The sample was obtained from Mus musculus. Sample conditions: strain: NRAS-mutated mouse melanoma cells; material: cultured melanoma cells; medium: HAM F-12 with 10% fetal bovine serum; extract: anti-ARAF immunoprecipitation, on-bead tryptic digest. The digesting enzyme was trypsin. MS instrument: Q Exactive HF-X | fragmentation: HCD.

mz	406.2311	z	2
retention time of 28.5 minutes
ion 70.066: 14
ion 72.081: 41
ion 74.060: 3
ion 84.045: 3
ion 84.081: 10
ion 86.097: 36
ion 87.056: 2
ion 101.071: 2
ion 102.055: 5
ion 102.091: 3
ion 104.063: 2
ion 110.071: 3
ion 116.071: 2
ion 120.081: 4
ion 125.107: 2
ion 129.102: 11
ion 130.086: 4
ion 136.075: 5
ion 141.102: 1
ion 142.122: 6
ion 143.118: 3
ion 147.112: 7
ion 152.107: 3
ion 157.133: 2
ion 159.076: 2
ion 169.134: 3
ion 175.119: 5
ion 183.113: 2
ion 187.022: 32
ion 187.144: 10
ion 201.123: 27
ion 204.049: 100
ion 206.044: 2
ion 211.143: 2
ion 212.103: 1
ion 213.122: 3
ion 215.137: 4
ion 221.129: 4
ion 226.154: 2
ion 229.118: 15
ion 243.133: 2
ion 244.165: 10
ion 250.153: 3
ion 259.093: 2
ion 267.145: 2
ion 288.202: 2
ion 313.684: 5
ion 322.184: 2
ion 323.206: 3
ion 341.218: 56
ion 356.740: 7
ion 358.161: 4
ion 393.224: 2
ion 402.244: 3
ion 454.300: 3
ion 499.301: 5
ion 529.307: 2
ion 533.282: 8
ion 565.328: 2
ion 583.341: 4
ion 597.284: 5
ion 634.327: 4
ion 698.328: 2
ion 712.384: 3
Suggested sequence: VEELPPK (secure, 99%)
Molecular formula: C37H62N8O12
Explained intensity: 51%
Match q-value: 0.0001
Neutral mass: 810.448 Da
Order taken from the database: none
Fragment annotation:
- 70.07: imm P
- 72.08: imm V
- 84.05: imm E-H2O
- 84.08: imm K-NH3
- 86.10: imm L/I
- 102.06: imm E
- 129.10: y1-H2O+
- 130.09: y1-NH3+
- 147.11: y1+
- 201.12: a2+
- 211.14: internal-LP
- 215.14: internal-EL-CO
- 226.15: y2-H2O+
- 229.12: b2+
- 243.13: internal-EL
- 244.17: y2+
- 259.09: internal-EE
- 323.21: y3-H2O+
- 341.22: y3+
- 358.16: b3+
- 454.30: y4+
- 565.33: y5-H2O+
- 583.34: y5+
- 712.38: y6+